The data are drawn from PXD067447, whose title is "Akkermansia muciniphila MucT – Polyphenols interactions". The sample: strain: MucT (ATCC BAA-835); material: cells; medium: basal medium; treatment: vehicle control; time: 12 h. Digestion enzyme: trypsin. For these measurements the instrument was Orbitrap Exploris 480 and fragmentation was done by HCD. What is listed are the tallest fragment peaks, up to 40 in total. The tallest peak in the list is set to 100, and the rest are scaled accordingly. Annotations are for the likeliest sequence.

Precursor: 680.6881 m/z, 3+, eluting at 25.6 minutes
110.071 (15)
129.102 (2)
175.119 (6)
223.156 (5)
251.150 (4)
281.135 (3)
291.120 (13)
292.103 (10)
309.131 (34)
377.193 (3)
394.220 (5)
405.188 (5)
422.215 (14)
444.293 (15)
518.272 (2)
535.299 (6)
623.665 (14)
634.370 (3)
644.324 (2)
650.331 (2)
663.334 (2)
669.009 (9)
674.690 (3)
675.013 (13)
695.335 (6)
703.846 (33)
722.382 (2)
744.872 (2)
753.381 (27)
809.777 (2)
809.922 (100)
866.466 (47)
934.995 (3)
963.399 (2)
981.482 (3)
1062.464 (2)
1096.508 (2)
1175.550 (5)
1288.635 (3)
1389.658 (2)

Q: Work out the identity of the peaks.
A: y1 at 175.119, y4 at 444.293, y6 at 722.382, y8 at 981.482, y9 at 1096.508, y12^2 at 703.846, y13^2 at 753.381, y14^2 at 809.922, y15^2 at 866.466, y16^2 at 934.995, y16^3 at 623.665, b3 at 309.131, b4 at 422.215, b5 at 535.299, b6 at 634.370, y12-NH3 at 1389.658, y12-NH3^2 at 695.335, y13-NH3^2 at 744.872, b3-H2O at 291.120, b3-NH3 at 292.103, b4-NH3 at 405.188, b5-NH3 at 518.272, a3 at 281.135, a4 at 394.220, precursor-H2O^3 at 674.690, precursor-NH3^3 at 675.013, internal HI-CO at 223.156, internal HI at 251.150, H immonium at 110.071

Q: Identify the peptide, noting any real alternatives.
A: GNHIIVPGRDMQYDGVLR, 99%